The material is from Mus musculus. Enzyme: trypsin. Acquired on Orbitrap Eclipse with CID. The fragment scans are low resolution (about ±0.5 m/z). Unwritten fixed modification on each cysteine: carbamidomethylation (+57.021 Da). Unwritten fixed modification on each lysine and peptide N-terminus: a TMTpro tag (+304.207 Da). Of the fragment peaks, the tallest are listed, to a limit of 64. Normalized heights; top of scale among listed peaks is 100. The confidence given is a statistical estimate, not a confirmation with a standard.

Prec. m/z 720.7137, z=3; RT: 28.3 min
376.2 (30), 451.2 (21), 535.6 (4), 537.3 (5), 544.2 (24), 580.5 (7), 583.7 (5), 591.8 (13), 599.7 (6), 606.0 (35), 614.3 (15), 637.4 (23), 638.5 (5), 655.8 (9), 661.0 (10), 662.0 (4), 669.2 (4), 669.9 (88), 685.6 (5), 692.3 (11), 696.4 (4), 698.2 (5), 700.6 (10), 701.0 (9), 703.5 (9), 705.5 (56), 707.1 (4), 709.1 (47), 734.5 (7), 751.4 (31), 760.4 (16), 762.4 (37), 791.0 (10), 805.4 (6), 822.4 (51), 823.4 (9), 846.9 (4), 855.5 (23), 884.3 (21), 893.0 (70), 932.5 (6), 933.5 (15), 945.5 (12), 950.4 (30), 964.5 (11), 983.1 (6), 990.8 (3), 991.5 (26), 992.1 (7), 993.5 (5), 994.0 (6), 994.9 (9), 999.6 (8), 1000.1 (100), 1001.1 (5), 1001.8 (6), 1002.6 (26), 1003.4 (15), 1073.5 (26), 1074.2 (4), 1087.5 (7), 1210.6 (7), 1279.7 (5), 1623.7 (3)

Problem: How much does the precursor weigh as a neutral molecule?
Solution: 2159.119 Da. Working: subtract the proton mass 1.00728 from the m/z, then multiply by 3.

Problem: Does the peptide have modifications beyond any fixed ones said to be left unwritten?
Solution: No modification to report.

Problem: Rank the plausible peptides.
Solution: APGTEGQQHQANGEK
Estimated confidence: secure

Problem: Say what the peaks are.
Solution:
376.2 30 b1
451.2 21 y1
535.6 4 unassigned
537.3 5 b8²⁺
544.2 24 y7²⁺
580.5 7 unassigned
583.7 5 unassigned
591.8 13 unassigned
599.7 6 unassigned
606.0 35 b9²⁺
614.3 15 b4-NH3
637.4 23 y3
638.5 5 y3 13C
655.8 9 unassigned
661.0 10 b10-H2O²⁺
662.0 4 unassigned
669.2 4 unassigned
669.9 88 b10²⁺
685.6 5 unassigned
692.3 11 y10-NH3²⁺ or y10-H2O²⁺
696.4 4 b11-H2O²⁺
698.2 5 unassigned
700.6 10 unassigned
701.0 9 y10²⁺
703.5 9 unassigned
705.5 56 b11²⁺
707.1 4 unassigned
709.1 47 unassigned
734.5 7 y4-NH3
751.4 31 y4
760.4 16 b5
762.4 37 b12²⁺
791.0 10 b13²⁺
805.4 6 y5-NH3
822.4 51 y5
823.4 9 y5 13C
846.9 4 unassigned
855.5 23 b14²⁺
884.3 21 unassigned
893.0 70 y14²⁺
932.5 6 y6-H2O
933.5 15 y6-NH3
945.5 12 b7
950.4 30 y6
964.5 11 unassigned
983.1 6 unassigned
990.8 3 unassigned
991.5 26 unassigned
992.1 7 unassigned
993.5 5 unassigned
994.0 6 unassigned
994.9 9 unassigned
999.6 8 unassigned
1000.1 100 unassigned
1001.1 5 unassigned
1001.8 6 unassigned
1002.6 26 unassigned
1003.4 15 unassigned
1073.5 26 b8
1074.2 4 unassigned
1087.5 7 y7
1210.6 7 b9
1279.7 5 unassigned
1623.7 3 unassigned